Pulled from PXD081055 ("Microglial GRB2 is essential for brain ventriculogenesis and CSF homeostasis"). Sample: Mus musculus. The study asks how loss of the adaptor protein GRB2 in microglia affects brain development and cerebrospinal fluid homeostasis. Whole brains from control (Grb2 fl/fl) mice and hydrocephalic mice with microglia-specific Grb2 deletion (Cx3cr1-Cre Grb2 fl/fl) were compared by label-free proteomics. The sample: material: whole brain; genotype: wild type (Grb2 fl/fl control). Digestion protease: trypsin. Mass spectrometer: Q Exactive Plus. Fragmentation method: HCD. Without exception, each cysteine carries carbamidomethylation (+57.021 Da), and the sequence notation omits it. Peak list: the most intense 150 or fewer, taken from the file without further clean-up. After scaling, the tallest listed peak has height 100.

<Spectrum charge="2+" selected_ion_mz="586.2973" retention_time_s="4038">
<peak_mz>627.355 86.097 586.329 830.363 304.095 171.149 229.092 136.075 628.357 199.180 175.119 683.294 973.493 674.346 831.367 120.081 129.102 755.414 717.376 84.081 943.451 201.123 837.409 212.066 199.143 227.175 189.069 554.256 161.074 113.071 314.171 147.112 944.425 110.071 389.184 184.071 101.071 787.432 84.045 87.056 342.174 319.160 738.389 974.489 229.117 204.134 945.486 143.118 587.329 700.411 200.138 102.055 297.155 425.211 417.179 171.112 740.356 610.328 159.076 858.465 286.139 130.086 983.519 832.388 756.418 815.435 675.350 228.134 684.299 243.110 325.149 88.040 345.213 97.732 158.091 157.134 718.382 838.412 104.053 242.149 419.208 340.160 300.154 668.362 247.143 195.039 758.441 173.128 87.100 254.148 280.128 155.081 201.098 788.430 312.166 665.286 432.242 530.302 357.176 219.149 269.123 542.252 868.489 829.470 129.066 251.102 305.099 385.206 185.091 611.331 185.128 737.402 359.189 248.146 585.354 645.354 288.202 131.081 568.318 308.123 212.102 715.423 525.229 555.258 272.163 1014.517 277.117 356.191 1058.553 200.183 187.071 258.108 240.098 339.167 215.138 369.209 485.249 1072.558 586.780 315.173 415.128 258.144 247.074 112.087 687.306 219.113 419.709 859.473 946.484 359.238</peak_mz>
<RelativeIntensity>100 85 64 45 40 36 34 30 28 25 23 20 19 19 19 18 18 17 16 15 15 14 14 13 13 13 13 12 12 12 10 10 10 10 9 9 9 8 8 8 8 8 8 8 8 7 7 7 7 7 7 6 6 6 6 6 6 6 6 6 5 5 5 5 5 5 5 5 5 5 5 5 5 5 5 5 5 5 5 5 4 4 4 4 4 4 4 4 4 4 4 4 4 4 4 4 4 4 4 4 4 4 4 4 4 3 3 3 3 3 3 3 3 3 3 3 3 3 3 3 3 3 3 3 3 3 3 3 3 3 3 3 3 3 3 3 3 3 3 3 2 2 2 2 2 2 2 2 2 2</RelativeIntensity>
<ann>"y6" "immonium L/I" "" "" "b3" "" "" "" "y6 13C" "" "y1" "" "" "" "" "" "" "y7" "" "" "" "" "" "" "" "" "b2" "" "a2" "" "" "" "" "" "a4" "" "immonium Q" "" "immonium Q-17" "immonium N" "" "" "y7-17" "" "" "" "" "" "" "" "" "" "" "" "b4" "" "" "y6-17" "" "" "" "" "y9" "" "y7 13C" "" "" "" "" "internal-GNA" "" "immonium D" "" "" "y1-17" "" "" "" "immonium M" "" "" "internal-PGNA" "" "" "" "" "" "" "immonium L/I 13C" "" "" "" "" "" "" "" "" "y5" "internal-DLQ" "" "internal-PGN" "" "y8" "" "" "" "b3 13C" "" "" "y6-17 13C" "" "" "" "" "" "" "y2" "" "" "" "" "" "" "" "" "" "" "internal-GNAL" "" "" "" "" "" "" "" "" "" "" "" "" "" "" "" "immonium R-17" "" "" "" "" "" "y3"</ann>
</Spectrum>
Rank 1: GMDLQPGNALR
Probability correct: 99%
Runners-up: none
Modifications: none; Chemical formula: C48H82N16O16S; Calculated monoisotopic mass: 1170.5815 Da; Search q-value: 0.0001; Species: Mus musculus; Precursor neutral mass: 1170.580 Da; Order not fixed by the main ion series: G1-M2, G7-N8
Probably co-isolated: NNIFEESYR (2+), giving b2 (229.092); b3 (342.174); y3 (425.211); y4 (554.256); y5 (683.294); y6 (830.363); y7 (943.451)